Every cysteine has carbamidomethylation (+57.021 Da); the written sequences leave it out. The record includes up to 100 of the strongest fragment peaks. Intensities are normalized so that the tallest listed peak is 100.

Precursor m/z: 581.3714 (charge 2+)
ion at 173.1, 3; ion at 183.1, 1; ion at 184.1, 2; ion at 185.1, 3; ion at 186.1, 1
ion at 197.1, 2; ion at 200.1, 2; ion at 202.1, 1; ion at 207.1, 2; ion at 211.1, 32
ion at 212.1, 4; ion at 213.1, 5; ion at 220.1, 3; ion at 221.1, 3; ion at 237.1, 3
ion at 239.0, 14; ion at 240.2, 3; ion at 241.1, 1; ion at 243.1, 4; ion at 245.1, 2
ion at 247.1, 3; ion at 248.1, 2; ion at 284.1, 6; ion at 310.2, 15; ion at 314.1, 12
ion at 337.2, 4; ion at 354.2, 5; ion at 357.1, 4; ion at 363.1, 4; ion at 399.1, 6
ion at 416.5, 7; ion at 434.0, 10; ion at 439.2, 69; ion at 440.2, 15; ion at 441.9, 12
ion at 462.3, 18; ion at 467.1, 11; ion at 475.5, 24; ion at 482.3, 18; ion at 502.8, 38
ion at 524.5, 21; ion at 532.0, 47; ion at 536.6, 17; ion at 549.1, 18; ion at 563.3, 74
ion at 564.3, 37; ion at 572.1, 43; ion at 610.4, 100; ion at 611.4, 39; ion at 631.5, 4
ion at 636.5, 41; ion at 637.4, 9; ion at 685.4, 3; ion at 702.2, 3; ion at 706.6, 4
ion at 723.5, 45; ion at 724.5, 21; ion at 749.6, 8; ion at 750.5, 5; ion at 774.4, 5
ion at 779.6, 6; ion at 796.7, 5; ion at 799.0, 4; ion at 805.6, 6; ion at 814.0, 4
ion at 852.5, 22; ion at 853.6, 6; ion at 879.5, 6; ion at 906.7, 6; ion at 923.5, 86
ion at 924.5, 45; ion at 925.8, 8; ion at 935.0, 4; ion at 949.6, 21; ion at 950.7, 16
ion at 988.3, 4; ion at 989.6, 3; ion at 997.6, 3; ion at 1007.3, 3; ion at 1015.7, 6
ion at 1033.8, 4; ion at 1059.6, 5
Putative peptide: no peptide assigned

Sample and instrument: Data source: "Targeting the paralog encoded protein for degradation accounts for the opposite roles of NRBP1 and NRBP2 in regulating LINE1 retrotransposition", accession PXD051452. Sample: Homo sapiens. Recorded for this sample: strain: MCF-7; material: cells; extract: immunoprecipitate, in-gel trypsin digest. Cleavage enzyme: trypsin. Expect fragment mass errors of up to 0.5 m/z.